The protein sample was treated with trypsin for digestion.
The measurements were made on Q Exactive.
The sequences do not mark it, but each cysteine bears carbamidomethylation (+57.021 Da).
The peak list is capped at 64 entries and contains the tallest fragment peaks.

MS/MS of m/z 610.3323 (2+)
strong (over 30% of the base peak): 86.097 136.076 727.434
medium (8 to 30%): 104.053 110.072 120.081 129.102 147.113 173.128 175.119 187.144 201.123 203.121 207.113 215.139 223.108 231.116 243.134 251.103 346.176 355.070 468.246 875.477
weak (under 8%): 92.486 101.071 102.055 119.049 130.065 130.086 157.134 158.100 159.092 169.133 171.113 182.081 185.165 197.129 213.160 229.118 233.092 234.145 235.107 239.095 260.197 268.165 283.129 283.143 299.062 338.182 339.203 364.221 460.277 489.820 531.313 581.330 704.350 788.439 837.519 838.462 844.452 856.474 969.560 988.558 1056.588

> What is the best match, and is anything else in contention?
YSLQ[+0.9840]PVAAELK (confident)

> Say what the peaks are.
86.097 imm(L/I), 136.076 imm(Y), 727.434 y7, 129.102 y1-H2O, 201.123 internal-SL, 173.128 internal-SL-CO, 147.113 y1, 346.176 b3-H2O, 251.103 b2, 468.246 internal-PVAAE, 223.108 a2, 215.139 internal-LQ[+0.9840]-CO, 243.134 internal-LQ[+0.9840], 169.133 internal-PV-CO, 531.313 y5, 130.086 y1-NH3, 233.092 b2-H2O, 856.474 y8, 260.197 y2, 197.129 internal-PV, 364.221 y7 2+, 102.055 imm(E), 171.113 internal-VA, 838.462 y8-H2O, 1056.588 y10, 339.203 internal-PVAA, 581.330 internal-PVAAEL, 268.165 internal-PVA, 969.560 y9, 460.277 y4

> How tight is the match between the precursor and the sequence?
The m/z should be 610.3321 in theory, so the error is +0.4 ppm.

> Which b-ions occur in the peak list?
b2.

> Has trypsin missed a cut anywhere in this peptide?
The peptide contains none.

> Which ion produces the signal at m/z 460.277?
m/z 460.277 is y4: the last 4 residues (AELK), charge 1+.